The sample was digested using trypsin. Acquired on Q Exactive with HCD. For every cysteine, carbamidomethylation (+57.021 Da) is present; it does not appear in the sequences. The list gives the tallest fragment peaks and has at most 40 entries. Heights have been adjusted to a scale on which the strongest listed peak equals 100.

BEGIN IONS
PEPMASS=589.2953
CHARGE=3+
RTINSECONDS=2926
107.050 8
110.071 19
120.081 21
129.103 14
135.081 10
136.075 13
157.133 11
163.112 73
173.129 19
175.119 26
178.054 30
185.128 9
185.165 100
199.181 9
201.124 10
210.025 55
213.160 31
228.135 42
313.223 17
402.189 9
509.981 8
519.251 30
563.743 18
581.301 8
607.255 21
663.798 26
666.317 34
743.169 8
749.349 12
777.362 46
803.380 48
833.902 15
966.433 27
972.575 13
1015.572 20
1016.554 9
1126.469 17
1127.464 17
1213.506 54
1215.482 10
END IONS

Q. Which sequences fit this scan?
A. VLGGLLSCYHFTQDR
Reliability: 99%

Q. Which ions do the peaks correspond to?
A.
175.119,y1+
519.251,y4+
666.317,y5+
803.380,y6+
402.189,y6++
966.433,y7+
1126.469,y8+
563.743,y8++
1213.506,y9+
607.255,y9++
663.798,y10++
777.362,y13++
833.902,y14++
213.160,b2+
185.165,a2+
173.129,int LS-CO
201.124,int LS
228.135,int LGG
110.071,immonium H
120.081,immonium F
136.075,immonium Y
1127.464,y8+ isotope

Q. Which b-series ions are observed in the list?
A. b2.

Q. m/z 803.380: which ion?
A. The ion y6+ gives the peak at m/z 803.380; it corresponds to the last 6 residues (HFTQDR), charge 1+.

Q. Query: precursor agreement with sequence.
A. Computed m/z 589.2945, giving +1.3 ppm error.